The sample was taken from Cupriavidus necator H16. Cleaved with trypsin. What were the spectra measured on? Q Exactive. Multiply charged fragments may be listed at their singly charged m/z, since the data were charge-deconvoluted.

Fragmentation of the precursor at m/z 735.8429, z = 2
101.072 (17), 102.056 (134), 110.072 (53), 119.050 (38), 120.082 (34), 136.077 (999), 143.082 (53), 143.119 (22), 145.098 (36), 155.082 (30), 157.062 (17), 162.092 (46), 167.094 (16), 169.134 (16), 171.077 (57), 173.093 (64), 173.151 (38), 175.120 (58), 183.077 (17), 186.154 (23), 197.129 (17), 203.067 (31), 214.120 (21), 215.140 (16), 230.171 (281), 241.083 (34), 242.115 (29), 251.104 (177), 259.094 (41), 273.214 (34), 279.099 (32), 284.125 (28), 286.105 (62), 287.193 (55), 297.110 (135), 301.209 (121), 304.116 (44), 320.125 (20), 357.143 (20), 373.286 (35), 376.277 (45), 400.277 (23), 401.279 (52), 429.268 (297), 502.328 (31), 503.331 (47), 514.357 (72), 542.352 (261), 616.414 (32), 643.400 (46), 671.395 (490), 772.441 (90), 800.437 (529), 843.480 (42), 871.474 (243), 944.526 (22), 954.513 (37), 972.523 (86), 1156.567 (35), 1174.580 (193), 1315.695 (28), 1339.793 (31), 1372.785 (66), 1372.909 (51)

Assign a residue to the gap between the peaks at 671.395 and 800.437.
The gap amounts to 129.042; the matching residue is glutamate (E) at residue mass 129.043.

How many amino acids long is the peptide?
Residues: 11.

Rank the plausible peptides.
[TMT6plex]-AQIEEATSDYD (0.99)

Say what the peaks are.
101.072 = Imm-Q, 102.056 = Imm-E, 136.077 = Imm-Y, 145.098 = int AT-CO, 155.082 = int AT-H2O, 173.093 = int AT, 203.067 = int SD, 230.171 = cleaved tag, 241.083 = int EE-H2O, 259.094 = int EE, 273.214 = a1, 279.099 = y2-H2O, 286.105 = int TSD-H2O, 297.110 = y2, 301.209 = b1, 304.116 = int TSD, 429.268 = b2, 514.357 = a3, 542.352 = b3, 643.400 = a4, 671.395 = b4, 772.441 = a5, 800.437 = b5, 843.480 = a6, 871.474 = b6, 944.526 = a7, 954.513 = b7-H2O, 972.523 = b7, 1156.567 = b9-H2O, 1174.580 = b9

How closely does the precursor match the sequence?
Theory gives m/z 735.8435; the error is then -0.8 ppm.

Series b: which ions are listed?
b1, b2, b3, b4, b5, b6, b7 and b9.

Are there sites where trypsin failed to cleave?
Count: 0.